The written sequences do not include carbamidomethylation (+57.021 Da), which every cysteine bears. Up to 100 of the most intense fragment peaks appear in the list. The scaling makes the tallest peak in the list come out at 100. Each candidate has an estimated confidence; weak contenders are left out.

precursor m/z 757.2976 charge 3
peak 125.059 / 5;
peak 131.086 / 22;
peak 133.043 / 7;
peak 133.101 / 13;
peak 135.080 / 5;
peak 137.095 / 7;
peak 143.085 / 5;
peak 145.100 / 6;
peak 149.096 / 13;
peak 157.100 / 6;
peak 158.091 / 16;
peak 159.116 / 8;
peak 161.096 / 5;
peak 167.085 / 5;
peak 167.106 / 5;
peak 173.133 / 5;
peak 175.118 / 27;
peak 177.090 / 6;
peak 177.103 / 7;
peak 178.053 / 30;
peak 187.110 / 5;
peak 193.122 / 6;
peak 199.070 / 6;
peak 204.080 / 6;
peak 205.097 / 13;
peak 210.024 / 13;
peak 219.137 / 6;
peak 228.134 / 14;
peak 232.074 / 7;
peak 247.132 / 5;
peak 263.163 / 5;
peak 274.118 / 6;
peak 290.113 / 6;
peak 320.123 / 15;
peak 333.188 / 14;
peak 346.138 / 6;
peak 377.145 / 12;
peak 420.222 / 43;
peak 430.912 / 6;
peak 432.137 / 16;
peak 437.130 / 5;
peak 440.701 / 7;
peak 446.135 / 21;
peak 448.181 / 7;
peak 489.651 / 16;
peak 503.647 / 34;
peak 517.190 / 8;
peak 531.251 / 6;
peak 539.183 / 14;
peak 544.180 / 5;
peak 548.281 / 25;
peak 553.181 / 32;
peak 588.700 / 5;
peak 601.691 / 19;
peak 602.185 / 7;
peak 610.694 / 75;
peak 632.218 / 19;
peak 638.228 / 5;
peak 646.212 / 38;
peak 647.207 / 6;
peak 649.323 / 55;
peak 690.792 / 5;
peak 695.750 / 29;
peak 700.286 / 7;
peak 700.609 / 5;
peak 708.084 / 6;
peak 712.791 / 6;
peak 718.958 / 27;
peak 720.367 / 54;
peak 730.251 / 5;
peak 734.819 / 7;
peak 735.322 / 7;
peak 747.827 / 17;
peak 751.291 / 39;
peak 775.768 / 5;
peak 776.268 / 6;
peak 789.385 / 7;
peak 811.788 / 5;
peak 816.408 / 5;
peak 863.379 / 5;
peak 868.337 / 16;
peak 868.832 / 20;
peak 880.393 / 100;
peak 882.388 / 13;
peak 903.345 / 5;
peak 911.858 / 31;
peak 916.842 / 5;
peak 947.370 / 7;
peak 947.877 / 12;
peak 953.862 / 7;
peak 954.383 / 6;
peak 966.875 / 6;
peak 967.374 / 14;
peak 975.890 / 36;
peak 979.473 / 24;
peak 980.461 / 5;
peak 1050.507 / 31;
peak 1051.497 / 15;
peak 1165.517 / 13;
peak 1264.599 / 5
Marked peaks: 133.043 Imm-C(cam) | 158.091 y(1)-NH3+ | 175.118 y(1)+ | 177.103 int. GF-CO | 204.080 int. CA-CO | 205.097 int. GF | 232.074 int. CA | 320.123 b(3)+ | 333.188 y(3)+ | 377.145 b(4)+ | 420.222 y(4)+ | 440.701 y(8)++ | 448.181 b(5)+ | 531.251 y(5)-NH3+ | 548.281 y(5)+ | 649.323 y(6)+ | 718.958 y(21)+++ | 720.367 y(7)+ | 751.291 precursor-H2O+++ | 863.379 y(8)-NH3+ | 868.337 y(16)++ | 868.832 y(16)++ isotope | 880.393 y(8)+ | 903.345 y(17)-NH3++ | 911.858 y(17)++ | 947.370 y(18)++ | 947.877 y(18)++ isotope | 966.875 y(19)-H2O++ | 967.374 y(19)-NH3++ | 975.890 y(19)++ | 979.473 y(9)+ | 1050.507 y(10)+ | 1165.517 y(11)+ | 1264.599 y(12)+
Hits:
#1 DGFGASGSCEVDAVCATQSGTR with a calcium ion in place of two protons (+37.947 Da); the site is not settled 90%
Observed mass: 2268.871 Da

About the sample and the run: Proteins were subjected to digestion with trypsin. Instrument: Q Exactive Plus; fragmentation: HCD.